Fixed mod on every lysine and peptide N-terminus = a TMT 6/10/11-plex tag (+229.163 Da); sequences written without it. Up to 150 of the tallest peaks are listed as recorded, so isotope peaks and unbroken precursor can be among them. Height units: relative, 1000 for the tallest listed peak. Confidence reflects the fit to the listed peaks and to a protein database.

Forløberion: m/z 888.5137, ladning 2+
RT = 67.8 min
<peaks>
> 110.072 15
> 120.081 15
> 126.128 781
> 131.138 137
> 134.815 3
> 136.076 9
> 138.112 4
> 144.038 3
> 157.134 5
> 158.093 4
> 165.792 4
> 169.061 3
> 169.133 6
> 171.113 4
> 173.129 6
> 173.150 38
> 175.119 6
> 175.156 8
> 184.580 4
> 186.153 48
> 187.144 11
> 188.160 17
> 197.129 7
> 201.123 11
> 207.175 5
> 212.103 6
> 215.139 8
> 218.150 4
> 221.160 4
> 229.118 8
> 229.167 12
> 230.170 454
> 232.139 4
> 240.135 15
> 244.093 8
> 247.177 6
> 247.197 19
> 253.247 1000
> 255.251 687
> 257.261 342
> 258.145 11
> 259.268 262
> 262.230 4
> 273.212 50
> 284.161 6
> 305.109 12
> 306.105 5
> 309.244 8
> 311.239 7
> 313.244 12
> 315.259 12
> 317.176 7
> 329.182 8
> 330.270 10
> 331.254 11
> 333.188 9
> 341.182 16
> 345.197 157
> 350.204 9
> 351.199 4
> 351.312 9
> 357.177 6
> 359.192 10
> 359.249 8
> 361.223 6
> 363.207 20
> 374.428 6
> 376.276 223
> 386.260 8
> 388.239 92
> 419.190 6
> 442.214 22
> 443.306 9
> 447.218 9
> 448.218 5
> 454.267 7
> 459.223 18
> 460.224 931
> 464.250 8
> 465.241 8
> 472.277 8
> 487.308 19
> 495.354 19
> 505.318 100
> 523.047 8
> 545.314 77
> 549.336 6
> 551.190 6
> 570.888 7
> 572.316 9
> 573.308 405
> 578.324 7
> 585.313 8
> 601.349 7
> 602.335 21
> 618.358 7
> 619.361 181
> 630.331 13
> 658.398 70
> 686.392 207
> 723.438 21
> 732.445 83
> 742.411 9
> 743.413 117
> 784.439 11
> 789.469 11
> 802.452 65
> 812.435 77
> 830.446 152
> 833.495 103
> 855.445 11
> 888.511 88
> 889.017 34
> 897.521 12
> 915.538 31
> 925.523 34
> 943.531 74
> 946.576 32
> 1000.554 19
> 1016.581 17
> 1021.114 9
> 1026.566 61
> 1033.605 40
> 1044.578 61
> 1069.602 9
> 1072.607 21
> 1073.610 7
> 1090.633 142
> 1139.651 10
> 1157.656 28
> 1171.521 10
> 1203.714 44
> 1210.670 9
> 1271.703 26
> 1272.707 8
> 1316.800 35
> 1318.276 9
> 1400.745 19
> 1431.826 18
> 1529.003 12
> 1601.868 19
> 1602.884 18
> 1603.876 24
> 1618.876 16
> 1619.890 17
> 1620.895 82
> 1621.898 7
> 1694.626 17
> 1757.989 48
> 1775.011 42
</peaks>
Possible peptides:
- DDLIGSLTLNEK | confident, 99%
Chemical formula: C72[13C]8H136N16[15N]2O26
Calculated monoisotopic mass: 1775.0082 Da
Error: +2.6 ppm
Explained intensity: 60%
Backbone bonds with an ion: 11 of 11
Source protein: Outer plastidial membrane protein porin (POR1, P42054)
Residues: 167-178
Stretches of unproven order: none
Fragment annotation: 376.276 -> y1 | 505.318 -> y2 | 619.361 -> y3 | 732.445 -> y4 | 833.495 -> y5 | 946.576 -> y6 | 1033.605 -> y7 | 1090.633 -> y8 | 1203.714 -> y9 | 1316.800 -> y10 | 1431.826 -> y11 | 345.197 -> b1 | 460.224 -> b2 | 573.308 -> b3 | 686.392 -> b4 | 743.413 -> b5 | 830.446 -> b6 | 943.531 -> b7 | 1044.578 -> b8 | 1157.656 -> b9 | 1271.703 -> b10 | 1400.745 -> b11 | 359.249 -> y1-NH3 | 487.308 -> y2-H2O | 601.349 -> y3-H2O | 602.335 -> y3-NH3 | 1016.581 -> y7-NH3 | 442.214 -> b2-H2O | 812.435 -> b6-H2O | 925.523 -> b7-H2O | 1026.566 -> b8-H2O | 1139.651 -> b9-H2O | 545.314 -> a3 | 658.398 -> a4 | 802.452 -> a6 | 915.538 -> a7 | 888.511 -> p^2 | 171.113 -> internal IG | 173.129 -> internal SL-CO | 187.144 -> internal LT-CO | 197.129 -> internal LT-H2O | 201.123 -> internal SL | 215.139 -> internal LT | 229.118 -> internal DL | 240.135 -> internal IGS-H2O | 244.093 -> internal NE | 258.145 -> internal IGS | 329.182 -> internal TLN | 357.177 -> internal LNE | 359.192 -> internal GSLT | 230.170 -> cleaved tag | 126.128 -> reporter ion | 131.138 -> reporter ion | 889.017 -> p^2 iso1 | 1272.707 -> b10 iso1

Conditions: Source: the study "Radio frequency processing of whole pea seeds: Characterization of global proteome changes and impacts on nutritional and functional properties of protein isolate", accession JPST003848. The origin of the sample is Lathyrus oleraceus subsp. oleraceus. Recorded for this sample: material: seed protein isolate. Peptides were produced with trypsin as the protease. Which instrument? Q Exactive.